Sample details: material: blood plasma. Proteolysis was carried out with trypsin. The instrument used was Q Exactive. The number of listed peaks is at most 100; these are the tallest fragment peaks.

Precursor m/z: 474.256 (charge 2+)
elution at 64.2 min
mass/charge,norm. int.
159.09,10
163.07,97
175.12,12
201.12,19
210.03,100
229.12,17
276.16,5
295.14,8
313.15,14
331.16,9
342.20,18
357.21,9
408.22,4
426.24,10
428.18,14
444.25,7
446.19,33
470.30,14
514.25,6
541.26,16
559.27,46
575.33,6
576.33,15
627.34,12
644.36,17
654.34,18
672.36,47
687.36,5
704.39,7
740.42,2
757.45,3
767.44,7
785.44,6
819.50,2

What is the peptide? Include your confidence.
DSKDLLLSG
Certainty: 0.99

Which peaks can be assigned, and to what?
- y2, 163.07
- internal LS, 201.12
- internal DL, 229.12
- y3, 276.16
- b3-H2O, 313.15
- b3, 331.16
- internal DLL, 342.20
- internal KDL, 357.21
- b4-H2O, 428.18
- internal SKDL, 444.25
- b4, 446.19
- internal KDLL, 470.30
- b5-H2O, 541.26
- b5, 559.27
- a6, 644.36
- b6-H2O, 654.34
- b6, 672.36
- a7, 757.45
- b7-H2O, 767.44
- b7, 785.44

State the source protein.
Albumin 1 (alb1, P21848), residues 540 to 548 (shared; other genes: 1).